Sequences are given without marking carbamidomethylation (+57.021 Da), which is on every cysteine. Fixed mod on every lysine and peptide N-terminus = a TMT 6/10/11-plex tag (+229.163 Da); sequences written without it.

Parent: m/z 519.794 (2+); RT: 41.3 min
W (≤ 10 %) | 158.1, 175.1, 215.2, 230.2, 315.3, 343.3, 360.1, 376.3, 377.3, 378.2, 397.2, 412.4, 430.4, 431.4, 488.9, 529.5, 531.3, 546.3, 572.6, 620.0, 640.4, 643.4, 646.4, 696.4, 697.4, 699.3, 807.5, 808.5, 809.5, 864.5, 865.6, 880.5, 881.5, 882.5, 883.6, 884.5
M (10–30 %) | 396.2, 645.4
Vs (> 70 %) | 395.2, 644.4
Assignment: LSVDYGR (prob. 98%)
Chemical formula: C43[13C]4H76N11[15N]O14
Theoretical neutral mass: 1037.5708 Da
Intensity explained: 82%
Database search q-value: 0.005
Precursor neutral mass: 1037.573 Da
Order not shown by the fragments: none
Explained peaks: b4 at 644.4, y3 at 395.2, b4 isotope at 645.4, y3 isotope at 396.2, y6 at 696.4, y1 at 175.1, b1 at 343.3, b2 at 430.4, y3-NH3 at 378.2, b6 at 864.5, a1 at 315.3, b3 at 529.5, y1-NH3 at 158.1, b5 at 807.5, y6 isotope at 697.4, b6 isotope at 865.6, y3-H2O at 377.3, b2-H2O at 412.4, b2 isotope at 431.4, b5 isotope at 808.5

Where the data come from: Species: Pelagomonas calceolata. The study examines how the marine pelagophyte Pelagomonas calceolata acclimates to combined iron and light limitation. Cultures grown at high or low light and iron replete, deplete, or iron-resupplied were sampled at day and night for TMT-labelled proteomics, pooled into five TMT 10-plex sets with internal reference channels and fractionated by high-pH chromatography. Proteins were proteolysed with trypsin. Precursors were fragmented using CID; instrument: LTQ Orbitrap Velos. Fragment masses are of low resolution, good to about 0.5 m/z.